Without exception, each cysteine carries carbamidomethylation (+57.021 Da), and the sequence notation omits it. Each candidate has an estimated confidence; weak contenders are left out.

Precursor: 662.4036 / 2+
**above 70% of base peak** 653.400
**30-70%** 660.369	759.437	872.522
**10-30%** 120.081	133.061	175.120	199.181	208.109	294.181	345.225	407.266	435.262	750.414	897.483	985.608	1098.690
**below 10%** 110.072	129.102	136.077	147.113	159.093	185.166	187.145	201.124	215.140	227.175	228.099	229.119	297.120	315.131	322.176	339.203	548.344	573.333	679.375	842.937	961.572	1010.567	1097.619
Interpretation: QPLLLVSLDGLR, probability 99%
PTMs: none
Monoisotopic mass: 1322.7922 Da
Precursor error: +0.3 ppm
Explained intensity: 66%
Bond coverage: 8 of 11
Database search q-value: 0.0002
Residues whose order the peaks leave open: Q1-P2, L8-D9, G10-L11
Ion assignments: 175.120 [y(1)] | 199.181 [LL-CO internal] | 201.124 [SL internal] | 208.109 [b(2)-H2O] | 227.175 [LL internal] | 229.119 [LD internal] | 322.176 [b(3)-NH3] | 339.203 [b(3)] | 345.225 [y(3)] | 435.262 [b(4)-NH3] | 548.344 [b(5)-NH3] | 573.333 [y(5)] | 653.400 [parent-H2O 2+] | 660.369 [y(6)] | 759.437 [y(7)] | 872.522 [y(8)] | 961.572 [b(9)-H2O] | 985.608 [y(9)] | 1098.690 [y(10)]

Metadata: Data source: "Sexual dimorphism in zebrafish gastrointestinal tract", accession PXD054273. The sample was obtained from Danio rerio. The sample: material: gastrointestinal tract. The digestion used trypsin. Measured on Q Exactive HF (HCD).